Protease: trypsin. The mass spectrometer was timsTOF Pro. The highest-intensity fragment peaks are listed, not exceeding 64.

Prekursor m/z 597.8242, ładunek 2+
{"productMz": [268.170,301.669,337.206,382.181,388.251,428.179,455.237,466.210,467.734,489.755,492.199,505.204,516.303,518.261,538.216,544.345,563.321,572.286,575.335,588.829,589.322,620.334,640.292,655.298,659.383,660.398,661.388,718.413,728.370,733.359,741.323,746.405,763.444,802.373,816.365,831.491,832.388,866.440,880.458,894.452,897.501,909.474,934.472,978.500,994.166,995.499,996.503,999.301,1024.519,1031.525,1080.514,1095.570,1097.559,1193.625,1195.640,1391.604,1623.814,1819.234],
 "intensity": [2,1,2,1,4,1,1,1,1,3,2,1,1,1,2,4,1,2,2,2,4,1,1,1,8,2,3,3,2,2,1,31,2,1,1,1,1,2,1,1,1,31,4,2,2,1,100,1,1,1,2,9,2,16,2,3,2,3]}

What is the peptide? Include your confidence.
VVSYSDGVGLAK 99%

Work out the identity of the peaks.
b(3)-H2O: 268.170
y(4): 388.251
y(9)^2: 455.237
y(10)-H2O^2: 489.755
b(5)-H2O: 518.261
y(6): 544.345
y(7): 659.383
y(8): 746.405
y(9): 909.474
y(10)-H2O: 978.500
y(10): 996.503
y(11): 1095.570

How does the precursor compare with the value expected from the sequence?
The error is +3.9 ppm relative to the theoretical m/z of 597.8219.

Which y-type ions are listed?
y4, y6, y7, y8, y9, y10 and y11.